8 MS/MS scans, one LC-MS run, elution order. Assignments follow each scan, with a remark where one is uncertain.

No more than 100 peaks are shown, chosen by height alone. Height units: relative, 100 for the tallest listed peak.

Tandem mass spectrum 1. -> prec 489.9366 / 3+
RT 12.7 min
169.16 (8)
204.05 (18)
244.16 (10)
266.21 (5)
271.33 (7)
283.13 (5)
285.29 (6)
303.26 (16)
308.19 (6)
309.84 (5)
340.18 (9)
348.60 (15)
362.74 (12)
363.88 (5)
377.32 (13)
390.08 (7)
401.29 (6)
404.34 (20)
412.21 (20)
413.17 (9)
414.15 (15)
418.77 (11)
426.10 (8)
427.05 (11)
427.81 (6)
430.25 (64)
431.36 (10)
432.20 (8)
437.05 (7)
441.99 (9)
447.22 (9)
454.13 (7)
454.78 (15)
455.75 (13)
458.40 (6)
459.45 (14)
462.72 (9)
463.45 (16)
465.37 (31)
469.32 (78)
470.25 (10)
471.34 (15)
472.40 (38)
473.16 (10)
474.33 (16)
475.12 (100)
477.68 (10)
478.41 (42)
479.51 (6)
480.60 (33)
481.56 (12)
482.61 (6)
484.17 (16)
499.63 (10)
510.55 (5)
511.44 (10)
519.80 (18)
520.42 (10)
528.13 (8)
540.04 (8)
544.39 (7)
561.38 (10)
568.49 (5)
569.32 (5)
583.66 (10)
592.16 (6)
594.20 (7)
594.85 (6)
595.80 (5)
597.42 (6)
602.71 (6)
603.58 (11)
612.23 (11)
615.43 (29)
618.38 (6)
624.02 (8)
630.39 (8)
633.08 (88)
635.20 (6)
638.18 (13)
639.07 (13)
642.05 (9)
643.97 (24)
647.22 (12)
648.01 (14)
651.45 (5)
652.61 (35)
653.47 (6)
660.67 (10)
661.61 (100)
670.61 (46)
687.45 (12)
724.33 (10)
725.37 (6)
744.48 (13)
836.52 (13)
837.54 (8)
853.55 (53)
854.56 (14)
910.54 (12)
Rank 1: unidentified
Measured neutral mass: 1466.788 Da

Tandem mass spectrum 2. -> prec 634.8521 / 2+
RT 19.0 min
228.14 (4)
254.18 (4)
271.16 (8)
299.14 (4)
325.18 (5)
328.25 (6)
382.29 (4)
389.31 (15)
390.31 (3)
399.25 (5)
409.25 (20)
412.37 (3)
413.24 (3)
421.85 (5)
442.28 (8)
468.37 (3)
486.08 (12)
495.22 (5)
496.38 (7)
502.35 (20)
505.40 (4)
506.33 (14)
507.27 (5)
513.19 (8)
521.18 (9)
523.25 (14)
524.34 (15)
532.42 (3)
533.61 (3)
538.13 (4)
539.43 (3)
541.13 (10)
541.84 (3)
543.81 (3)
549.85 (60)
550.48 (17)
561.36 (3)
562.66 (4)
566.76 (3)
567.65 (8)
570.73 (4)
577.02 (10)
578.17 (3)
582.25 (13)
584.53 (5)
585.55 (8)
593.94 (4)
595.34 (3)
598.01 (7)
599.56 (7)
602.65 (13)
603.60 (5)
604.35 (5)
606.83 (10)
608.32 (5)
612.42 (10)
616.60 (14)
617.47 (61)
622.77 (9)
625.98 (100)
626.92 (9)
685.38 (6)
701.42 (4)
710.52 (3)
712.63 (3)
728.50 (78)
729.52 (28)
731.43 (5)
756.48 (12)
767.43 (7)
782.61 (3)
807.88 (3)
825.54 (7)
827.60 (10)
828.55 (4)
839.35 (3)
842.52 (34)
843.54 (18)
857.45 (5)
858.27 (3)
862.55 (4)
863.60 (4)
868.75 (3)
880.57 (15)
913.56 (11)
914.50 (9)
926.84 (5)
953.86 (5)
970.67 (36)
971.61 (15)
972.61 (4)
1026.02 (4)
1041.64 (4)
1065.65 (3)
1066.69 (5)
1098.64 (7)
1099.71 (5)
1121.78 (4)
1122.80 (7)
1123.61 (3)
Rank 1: GLGAGANPEIGK(+57.02)K [fair] or GLGAGANPEIGKK(+57.02) [speculative]
These differ only in where the modification sits.
Measured neutral mass: 1267.690 Da
Fragment matches for the leading candidate: {"625.98": "precursor-H2O 2+", "728.50": "y6", "549.85": "y11 2+", "970.67": "y9", "842.52": "y7", "729.52": "y6 M+1", "502.35": "y4", "409.25": "b6-H2O", "843.54": "y7 M+1", "880.57": "b10", "389.31": "y3", "524.34": "b7-NH3", "971.61": "y9 M+1", "523.25": "b7-H2O", "486.08": "y9 2+", "913.56": "y8", "1098.64": "y11", "767.43": "b9", "825.54": "y7-NH3", "328.25": "a5", "1099.71": "y11 M+1", "399.25": "a6", "1041.64": "y10", "228.14": "b3", "862.55": "b10-H2O", "299.14": "b4", "710.52": "y6-H2O", "390.31": "y3 M+1"}

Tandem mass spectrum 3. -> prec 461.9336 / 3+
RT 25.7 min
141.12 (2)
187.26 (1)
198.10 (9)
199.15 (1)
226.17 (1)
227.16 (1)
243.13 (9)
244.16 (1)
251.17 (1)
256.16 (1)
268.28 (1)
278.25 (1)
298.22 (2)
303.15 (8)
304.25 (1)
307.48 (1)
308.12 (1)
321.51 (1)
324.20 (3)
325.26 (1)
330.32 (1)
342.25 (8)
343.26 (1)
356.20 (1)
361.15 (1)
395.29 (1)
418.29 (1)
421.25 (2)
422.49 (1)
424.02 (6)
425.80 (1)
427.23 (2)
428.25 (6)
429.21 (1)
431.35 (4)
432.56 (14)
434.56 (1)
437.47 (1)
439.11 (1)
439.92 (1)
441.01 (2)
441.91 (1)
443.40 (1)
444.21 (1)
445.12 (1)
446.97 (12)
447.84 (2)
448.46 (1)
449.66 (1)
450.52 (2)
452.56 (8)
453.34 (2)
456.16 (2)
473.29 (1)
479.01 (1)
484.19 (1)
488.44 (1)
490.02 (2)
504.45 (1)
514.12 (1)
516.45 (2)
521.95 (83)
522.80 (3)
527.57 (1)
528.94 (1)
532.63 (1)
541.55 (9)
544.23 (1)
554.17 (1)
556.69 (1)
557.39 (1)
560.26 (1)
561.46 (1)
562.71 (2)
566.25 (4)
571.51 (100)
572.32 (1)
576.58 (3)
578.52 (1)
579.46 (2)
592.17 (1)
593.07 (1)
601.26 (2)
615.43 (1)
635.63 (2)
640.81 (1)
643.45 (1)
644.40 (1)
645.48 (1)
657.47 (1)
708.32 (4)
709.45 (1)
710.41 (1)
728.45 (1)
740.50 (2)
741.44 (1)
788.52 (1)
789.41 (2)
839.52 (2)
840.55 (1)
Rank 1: (+57.02)-GKVPRPIFEQR [fair] or GK(+57.02)VPRPIFEQR [speculative]
These differ only in where the modification sits.
Source protein: Trigger factor (tig, A6QHK9)
Taxon: Staphylococcus aureus
Measured neutral mass: 1382.779 Da
Fragment matches for the leading candidate: {"571.51": "y9 2+", "521.95": "y8 2+", "541.55": "b9 2+", "243.13": "b2", "303.15": "y2", "342.25": "b3", "424.02": "y10 3+", "324.20": "b3-H2O", "789.41": "y6", "421.25": "b4-H2O"}

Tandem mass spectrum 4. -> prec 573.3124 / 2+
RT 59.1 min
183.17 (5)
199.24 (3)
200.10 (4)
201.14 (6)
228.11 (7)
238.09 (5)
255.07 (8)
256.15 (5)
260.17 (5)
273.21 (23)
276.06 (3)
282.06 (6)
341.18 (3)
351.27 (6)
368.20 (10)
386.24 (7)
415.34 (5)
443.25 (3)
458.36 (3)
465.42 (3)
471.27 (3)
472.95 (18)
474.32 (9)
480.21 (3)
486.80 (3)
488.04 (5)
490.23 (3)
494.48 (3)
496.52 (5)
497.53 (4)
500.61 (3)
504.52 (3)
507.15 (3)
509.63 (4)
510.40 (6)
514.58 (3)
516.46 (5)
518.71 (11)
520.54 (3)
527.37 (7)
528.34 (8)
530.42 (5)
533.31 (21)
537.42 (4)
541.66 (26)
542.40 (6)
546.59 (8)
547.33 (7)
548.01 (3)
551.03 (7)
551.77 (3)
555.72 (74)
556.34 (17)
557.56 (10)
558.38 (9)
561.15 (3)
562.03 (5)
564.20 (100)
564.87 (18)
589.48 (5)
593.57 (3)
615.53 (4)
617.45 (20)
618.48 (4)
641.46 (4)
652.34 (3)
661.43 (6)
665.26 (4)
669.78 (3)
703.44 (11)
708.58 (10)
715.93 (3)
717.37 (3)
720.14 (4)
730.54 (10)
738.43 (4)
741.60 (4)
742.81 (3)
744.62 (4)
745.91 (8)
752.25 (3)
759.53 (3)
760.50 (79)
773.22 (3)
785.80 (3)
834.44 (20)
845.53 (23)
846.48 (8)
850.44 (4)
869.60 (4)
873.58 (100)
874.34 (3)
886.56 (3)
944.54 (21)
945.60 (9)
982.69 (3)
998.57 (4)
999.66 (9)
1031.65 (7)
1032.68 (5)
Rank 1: no reliable match
Measured neutral mass: 1144.610 Da

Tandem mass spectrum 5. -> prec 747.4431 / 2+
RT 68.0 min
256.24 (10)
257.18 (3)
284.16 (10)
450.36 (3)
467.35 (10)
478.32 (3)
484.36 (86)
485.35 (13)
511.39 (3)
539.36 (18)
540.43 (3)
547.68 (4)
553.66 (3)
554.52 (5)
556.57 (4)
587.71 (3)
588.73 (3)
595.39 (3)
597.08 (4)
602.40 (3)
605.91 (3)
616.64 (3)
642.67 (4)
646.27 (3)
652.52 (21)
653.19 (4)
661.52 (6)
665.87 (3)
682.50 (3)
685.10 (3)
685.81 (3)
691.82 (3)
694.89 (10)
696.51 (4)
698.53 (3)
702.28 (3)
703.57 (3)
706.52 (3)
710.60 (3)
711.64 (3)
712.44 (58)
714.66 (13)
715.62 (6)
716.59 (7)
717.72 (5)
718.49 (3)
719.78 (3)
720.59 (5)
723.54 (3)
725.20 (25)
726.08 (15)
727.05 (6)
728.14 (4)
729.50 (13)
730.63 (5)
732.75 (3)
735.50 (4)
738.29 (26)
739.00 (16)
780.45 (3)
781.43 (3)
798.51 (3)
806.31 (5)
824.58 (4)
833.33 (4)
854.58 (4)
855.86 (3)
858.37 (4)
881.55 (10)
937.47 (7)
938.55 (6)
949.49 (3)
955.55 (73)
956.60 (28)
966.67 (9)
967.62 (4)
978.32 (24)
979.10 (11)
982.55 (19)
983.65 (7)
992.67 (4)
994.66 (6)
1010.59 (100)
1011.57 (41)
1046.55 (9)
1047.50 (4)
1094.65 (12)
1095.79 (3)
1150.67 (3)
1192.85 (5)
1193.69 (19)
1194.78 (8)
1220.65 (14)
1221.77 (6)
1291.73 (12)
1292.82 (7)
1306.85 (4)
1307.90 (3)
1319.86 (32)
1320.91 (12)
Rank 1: (+57.02)-ILVRPSGTEPLVR [fair]
Measured neutral mass: 1492.872 Da
Fragment matches: {"1010.59": "b9", "484.36": "y4", "955.55": "y9", "1011.57": "b9 M+1", "1319.86": "b12", "956.60": "y9 M+1", "738.29": "precursor-H2O 2+", "982.55": "a9", "1193.69": "y11-NH3", "539.36": "b4", "1220.65": "b11", "485.35": "y4 M+1", "1094.65": "y10-NH3", "1320.91": "b12 M+1", "881.55": "b8", "284.16": "b2", "256.24": "a2 or y2-H2O", "467.35": "y4-NH3", "1194.78": "y11-NH3 M+1", "937.47": "y9-H2O", "1221.77": "b11 M+1", "696.51": "y6-H2O", "992.67": "b9-H2O", "1306.85": "y12-NH3", "1095.79": "y10-NH3 M+1", "1307.90": "y12-NH3 M+1", "511.39": "a4", "540.43": "b4 M+1", "706.52": "b6-NH3", "478.32": "y9 2+", "780.45": "b7", "595.39": "y5-H2O", "723.54": "b6", "605.91": "y11 2+"}

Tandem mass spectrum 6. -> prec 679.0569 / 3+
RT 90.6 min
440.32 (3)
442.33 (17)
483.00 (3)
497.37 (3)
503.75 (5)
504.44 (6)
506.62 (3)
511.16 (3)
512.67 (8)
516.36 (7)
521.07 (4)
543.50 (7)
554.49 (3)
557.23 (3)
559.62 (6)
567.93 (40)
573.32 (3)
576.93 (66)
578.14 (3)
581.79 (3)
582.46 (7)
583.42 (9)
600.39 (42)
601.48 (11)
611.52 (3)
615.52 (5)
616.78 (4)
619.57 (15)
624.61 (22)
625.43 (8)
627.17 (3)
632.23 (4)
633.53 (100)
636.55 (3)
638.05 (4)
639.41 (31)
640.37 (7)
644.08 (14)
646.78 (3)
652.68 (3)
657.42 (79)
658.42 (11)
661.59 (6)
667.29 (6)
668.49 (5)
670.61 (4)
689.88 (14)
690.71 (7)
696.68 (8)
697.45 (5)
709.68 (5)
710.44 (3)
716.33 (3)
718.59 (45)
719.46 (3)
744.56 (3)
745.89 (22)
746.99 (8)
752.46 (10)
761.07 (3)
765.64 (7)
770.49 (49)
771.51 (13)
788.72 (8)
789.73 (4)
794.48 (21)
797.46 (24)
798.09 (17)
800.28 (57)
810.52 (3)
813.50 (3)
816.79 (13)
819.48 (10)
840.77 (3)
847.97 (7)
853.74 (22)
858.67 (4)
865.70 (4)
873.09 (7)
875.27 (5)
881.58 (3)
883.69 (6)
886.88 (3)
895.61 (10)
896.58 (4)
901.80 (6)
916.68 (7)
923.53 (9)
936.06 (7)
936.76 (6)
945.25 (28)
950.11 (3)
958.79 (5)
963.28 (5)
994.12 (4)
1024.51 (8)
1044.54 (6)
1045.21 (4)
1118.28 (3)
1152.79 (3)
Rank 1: (+57.02)-AQKPVDNITQIIGGTPVVK [tentative] or AQK(+57.02)PVDNITQIIGGTPVVK [speculative]
These differ only in where the modification sits.
Measured neutral mass: 2034.149 Da
Fragment matches for the leading candidate: {"633.53": "b11 2+", "657.42": "y7", "576.93": "b10 2+", "770.49": "y8", "718.59": "b13 2+", "600.39": "y6", "567.93": "b10-H2O 2+", "945.25": "b18 2+ or y18-H2O 2+", "797.46": "b15 2+", "624.61": "b11-H2O 2+", "442.33": "y4", "689.88": "b12 2+", "771.51": "y8 M+1", "601.48": "y6 M+1", "658.42": "y7 M+1", "895.61": "b17 2+ or a8", "752.46": "y8-H2O", "583.42": "y6-NH3", "923.53": "b8", "1024.51": "b9", "543.50": "y5", "883.69": "y9", "810.52": "b7"}

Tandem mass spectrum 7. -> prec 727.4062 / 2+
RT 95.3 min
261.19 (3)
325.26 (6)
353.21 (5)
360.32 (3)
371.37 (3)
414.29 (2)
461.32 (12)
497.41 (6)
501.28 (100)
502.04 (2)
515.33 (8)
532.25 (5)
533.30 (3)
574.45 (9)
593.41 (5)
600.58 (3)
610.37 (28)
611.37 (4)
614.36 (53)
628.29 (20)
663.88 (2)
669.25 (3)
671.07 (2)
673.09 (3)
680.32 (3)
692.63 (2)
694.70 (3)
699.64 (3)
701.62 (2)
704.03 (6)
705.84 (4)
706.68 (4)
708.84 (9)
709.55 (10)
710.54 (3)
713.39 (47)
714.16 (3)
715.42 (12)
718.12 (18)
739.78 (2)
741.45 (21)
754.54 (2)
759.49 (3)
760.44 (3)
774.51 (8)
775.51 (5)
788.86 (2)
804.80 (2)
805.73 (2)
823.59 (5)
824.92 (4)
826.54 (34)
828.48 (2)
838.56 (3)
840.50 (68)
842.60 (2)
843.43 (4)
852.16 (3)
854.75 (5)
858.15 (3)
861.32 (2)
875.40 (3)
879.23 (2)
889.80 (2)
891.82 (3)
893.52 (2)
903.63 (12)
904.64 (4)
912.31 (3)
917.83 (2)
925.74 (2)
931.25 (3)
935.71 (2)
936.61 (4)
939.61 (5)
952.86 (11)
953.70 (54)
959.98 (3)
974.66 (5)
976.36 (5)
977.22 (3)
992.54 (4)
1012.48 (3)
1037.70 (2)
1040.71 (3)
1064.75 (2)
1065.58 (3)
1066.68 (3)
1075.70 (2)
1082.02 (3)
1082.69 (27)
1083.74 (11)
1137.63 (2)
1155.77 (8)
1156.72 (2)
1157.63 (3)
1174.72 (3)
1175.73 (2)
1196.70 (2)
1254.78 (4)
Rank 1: (+57.02)-AAVDTLIVIPNDR [fair]
Measured neutral mass: 1452.798 Da
Fragment matches: {"501.28": "y4", "840.50": "b8", "953.70": "b9", "614.36": "y5", "713.39": "y6", "826.54": "y7", "610.37": "b6-H2O", "741.45": "b7", "628.29": "b6", "461.32": "y8-H2O 2+", "1155.77": "y10", "515.33": "b5", "939.61": "y8", "1254.78": "y11", "611.37": "b6-H2O M+1", "1040.71": "y9", "1156.72": "y10 M+1", "1137.63": "y10-H2O", "414.29": "b4"}

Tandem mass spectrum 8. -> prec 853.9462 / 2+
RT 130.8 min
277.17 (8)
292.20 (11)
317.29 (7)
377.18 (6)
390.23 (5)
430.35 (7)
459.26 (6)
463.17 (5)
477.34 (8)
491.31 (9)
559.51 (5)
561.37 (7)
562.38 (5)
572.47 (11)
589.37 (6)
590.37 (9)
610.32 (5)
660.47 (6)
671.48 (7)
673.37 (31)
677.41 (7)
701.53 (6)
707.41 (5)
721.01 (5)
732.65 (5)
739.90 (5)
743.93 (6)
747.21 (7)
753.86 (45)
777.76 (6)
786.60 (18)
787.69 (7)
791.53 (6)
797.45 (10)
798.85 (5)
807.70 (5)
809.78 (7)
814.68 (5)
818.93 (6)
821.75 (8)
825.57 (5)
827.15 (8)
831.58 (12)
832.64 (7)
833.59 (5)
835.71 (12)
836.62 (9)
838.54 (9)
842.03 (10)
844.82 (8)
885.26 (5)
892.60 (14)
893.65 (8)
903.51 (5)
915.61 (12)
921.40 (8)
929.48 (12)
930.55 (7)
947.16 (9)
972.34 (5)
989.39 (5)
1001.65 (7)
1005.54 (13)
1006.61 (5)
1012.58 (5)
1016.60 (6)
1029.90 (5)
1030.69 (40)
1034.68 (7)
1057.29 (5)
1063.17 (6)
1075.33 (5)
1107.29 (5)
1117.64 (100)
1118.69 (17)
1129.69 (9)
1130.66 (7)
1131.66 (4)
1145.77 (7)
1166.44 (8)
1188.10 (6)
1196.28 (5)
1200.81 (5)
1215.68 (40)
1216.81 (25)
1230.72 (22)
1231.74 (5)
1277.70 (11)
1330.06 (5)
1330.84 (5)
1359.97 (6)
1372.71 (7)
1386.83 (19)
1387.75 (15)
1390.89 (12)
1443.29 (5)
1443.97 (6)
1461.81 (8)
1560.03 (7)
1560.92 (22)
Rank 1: SIFQ(+0.98)ISDEINELAVK [firm]
Molecular formula: C76H123N17O27
Calculated monoisotopic mass: 1705.8774 Da
Explained intensity: 44%
Source protein: Dihydrolipoyllysine-residue acetyltransferase component of pyruvate dehydrogenase complex (pdhC, Q59821)
Taxon: Staphylococcus aureus
Measured neutral mass: 1705.878 Da
Fragment matches: {"1117.64": "y10", "753.86": "y13 2+", "1030.69": "y9", "673.37": "y6", "1230.72": "y11", "1560.92": "b14", "786.60": "y7", "1118.69": "y10 M+1", "915.61": "y8", "1390.89": "b12", "1277.70": "b11", "572.47": "b5-H2O", "590.37": "b5", "844.82": "precursor-H2O 2+", "1461.81": "b13", "477.34": "b4", "677.41": "b6", "1372.71": "b12-H2O", "1034.68": "b9", "787.69": "y7 M+1", "430.35": "y4", "317.29": "y3", "459.26": "b4-H2O", "1016.60": "b9-H2O", "660.47": "b6-NH3", "903.51": "b8-H2O", "1012.58": "y9-H2O", "1231.74": "y11 M+1"}

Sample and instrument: Source organism: Staphylococcus aureus subsp. aureus str. Newman. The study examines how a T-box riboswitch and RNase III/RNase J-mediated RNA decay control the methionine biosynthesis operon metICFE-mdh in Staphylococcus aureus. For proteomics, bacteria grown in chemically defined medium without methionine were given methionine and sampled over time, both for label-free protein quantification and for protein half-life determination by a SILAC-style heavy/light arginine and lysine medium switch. Conditions of this sample: strain: Newman; material: cells; medium: chemically defined medium without methionine; treatment: methionine addition after methionine deprivation; dose: 10 mM methionine; time: 60 min after methionine addition; method: Orbitrap Elite, label-free. The digestion used trypsin. Fragmentation was done with CID. Expect fragment mass errors of up to 0.5 m/z.